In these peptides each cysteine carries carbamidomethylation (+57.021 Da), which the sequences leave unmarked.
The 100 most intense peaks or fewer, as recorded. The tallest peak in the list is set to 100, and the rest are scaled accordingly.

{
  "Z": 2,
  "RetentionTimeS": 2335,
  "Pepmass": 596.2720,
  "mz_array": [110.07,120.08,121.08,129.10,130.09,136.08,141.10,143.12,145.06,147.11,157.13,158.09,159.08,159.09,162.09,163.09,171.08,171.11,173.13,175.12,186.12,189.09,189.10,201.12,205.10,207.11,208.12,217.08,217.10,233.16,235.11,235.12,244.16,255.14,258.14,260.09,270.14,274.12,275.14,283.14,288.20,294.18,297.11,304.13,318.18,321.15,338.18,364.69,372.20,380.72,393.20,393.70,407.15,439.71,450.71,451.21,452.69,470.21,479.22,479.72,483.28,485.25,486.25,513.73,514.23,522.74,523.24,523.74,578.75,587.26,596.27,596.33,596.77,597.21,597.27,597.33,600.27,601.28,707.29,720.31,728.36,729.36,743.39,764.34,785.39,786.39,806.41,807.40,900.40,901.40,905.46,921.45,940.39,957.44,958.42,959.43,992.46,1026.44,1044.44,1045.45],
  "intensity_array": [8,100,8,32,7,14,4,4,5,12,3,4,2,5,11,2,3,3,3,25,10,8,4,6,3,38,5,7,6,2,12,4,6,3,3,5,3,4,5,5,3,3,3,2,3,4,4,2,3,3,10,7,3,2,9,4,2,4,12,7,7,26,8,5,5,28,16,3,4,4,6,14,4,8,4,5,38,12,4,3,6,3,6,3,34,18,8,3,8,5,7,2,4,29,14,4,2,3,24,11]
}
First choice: FSGDGKDFYR
ID confidence: confident, 99%
Formula: C54H74N14O17
Precursor error: -5.2 ppm
Explained intensity: 63%
Protein: Complement component C7 (C7, P10643)
Location: 169-178
Order not shown by the fragments: none
Peak labels: y1 at 175.12, y2 at 338.18, y3 at 485.25, y4 at 600.27, y5 at 728.36, y5(2+) at 364.69, y6 at 785.39, y6(2+) at 393.20, y7(2+) at 450.71, y8 at 957.44, y8(2+) at 479.22, y9(2+) at 522.74, b2 at 235.11, b4 at 407.15, b7 at 707.29, y1-17 at 158.09, y2-17 at 321.15, y8-18(2+) at 470.21, y9-18(2+) at 513.73, y9-17(2+) at 514.23, b2-18 at 217.10, b3-18 at 274.12, a2 at 207.11, precursor-18(2+) at 587.26, precursor(2+) at 596.27, int(SG) at 145.06, int(GK) at 186.12, int(SGD) at 260.09, F immonium at 120.08, Y immonium at 136.08, F immonium isotope at 121.08, a2 isotope at 208.12, y6(2+) isotope at 393.70, y7(2+) isotope at 451.21, y8(2+) isotope at 479.72, y3 isotope at 486.25, y9(2+) isotope at 523.24, y9(2+) 2nd isotope at 523.74, precursor(2+) isotope at 596.77, precursor(2+) 2nd isotope at 597.27, y4 isotope at 601.28, y5 isotope at 729.36, y6 isotope at 786.39

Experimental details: Sampled organism(s): Homo sapiens. For these spectra the fragmentation method was HCD.